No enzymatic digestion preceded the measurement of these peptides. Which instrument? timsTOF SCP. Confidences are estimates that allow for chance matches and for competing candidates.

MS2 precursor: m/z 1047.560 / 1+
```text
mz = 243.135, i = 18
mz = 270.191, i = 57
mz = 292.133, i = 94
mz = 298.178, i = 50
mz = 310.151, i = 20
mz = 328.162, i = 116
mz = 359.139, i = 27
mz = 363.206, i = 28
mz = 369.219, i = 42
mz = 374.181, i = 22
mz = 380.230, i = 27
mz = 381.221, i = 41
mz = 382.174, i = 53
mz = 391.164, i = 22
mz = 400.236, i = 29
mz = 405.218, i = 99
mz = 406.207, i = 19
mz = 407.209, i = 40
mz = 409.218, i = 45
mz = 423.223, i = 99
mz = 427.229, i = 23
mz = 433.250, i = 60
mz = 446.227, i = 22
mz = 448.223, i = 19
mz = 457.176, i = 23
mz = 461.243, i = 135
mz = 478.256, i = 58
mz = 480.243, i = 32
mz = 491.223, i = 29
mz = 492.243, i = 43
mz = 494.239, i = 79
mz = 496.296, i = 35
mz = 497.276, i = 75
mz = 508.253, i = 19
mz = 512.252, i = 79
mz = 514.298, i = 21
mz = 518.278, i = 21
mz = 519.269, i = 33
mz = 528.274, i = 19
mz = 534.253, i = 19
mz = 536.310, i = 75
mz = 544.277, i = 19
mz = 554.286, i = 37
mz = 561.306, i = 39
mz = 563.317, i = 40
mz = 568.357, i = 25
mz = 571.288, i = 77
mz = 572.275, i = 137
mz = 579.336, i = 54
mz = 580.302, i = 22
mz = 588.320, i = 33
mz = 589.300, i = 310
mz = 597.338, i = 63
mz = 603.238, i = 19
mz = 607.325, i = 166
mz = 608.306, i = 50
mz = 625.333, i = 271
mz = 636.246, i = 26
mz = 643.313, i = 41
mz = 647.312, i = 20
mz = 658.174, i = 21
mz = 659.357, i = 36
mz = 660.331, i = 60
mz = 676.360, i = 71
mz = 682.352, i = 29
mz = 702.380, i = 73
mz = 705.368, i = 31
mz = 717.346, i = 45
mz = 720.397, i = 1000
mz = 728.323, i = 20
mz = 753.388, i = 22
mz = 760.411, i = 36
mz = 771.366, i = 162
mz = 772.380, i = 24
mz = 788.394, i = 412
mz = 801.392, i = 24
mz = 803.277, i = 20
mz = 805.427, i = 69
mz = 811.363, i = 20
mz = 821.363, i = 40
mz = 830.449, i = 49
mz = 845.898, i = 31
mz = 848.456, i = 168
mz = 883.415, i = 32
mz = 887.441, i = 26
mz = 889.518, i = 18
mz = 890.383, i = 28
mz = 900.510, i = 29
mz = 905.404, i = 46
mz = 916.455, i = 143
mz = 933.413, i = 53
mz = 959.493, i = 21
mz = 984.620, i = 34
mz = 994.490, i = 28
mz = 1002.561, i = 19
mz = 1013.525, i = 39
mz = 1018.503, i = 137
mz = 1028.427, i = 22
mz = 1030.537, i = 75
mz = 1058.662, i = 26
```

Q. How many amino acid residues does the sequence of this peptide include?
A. It contains 9 residues.

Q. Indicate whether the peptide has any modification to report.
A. No, none to report.

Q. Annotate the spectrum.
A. 720.397 y6, 788.394 b7, 589.300 PSLYQ internal, 625.333 b6, 848.456 y7, 607.325 b6-18, 771.366 b7-17, 916.455 b8, 461.243 PSLY internal, 328.162 b3, 423.223 y3, 405.218 y3-18, 292.133 YQ internal, 494.239 b5-18, 512.252 b5, 1030.537 precursor-17, 536.310 y4, 702.380 y6-18, 597.338 a6, 608.306 b6-17, 298.178 PSL internal, 830.449 y7-18, 492.243 SLYQ internal, 407.209 b4-18, 760.411 a7, 772.380 b7-17 M+1, 959.493 y8-17

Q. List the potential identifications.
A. AQQPSLYQI
Assignment confidence: 0.99